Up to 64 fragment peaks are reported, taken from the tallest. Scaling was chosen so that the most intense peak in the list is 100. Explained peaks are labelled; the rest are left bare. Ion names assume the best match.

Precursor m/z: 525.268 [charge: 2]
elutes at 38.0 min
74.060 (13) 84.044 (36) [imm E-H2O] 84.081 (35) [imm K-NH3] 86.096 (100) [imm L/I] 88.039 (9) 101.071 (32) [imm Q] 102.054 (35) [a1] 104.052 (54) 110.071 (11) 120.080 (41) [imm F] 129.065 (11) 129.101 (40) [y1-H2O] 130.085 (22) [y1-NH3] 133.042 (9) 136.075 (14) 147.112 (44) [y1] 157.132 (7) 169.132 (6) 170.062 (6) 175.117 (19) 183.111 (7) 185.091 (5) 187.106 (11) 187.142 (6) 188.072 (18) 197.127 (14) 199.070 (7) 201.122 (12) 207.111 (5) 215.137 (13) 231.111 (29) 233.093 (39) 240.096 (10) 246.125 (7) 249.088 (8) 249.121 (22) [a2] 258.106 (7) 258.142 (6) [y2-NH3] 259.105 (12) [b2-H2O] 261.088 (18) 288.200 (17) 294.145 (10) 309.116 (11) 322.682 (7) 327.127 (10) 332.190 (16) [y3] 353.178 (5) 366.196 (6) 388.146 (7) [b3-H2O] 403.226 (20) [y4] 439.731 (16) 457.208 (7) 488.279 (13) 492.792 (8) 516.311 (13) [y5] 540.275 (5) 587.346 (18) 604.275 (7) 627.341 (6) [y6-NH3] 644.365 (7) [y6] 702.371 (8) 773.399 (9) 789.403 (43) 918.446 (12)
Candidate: EFEQLAGQK - 0.99
Mods: none | Theoretical neutral mass: 1048.5189 Da | Bonds covered: 5 of 8 | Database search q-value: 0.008 | Observed mass: 1048.521 Da | Order not fixed by the main ion series: E1-E3, G7-Q8

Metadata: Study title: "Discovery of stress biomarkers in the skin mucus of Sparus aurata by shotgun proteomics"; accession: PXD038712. The sample material stems from Sparus aurata. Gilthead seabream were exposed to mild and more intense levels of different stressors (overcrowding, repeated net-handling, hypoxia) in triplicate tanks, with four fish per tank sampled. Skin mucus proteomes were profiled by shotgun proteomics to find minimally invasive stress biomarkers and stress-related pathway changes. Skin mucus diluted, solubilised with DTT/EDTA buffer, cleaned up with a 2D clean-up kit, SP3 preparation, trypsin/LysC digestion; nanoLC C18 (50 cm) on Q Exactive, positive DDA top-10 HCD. The sample: material: skin mucus; treatment: repeated net-handling. Protease used: trypsin. Tandem mass spectra were obtained on Q Exactive.